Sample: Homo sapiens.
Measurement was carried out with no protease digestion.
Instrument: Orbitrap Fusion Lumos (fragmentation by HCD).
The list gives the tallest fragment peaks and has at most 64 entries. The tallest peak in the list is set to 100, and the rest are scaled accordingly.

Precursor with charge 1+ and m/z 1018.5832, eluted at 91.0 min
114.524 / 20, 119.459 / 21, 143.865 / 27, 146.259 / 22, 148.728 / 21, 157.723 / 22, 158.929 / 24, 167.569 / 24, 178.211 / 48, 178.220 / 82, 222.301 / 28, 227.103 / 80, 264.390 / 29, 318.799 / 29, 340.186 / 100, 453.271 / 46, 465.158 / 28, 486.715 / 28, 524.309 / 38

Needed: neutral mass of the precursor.
By the relation M = (m/z − 1.00728) × 1, M is 1017.576 Da.

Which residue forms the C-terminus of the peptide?
Tyrosine, Y.

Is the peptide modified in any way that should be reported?
Nope.

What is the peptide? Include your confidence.
PELIASILY (confidence 95%)

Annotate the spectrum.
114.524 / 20 [?], 119.459 / 21 [?], 143.865 / 27 [?], 146.259 / 22 [?], 148.728 / 21 [?], 157.723 / 22 [?], 158.929 / 24 [?], 167.569 / 24 [?], 178.211 / 48 [?], 178.220 / 82 [?], 222.301 / 28 [?], 227.103 / 80 [b2], 264.390 / 29 [?], 318.799 / 29 [?], 340.186 / 100 [b3], 453.271 / 46 [b4], 465.158 / 28 [?], 486.715 / 28 [?], 524.309 / 38 [b5]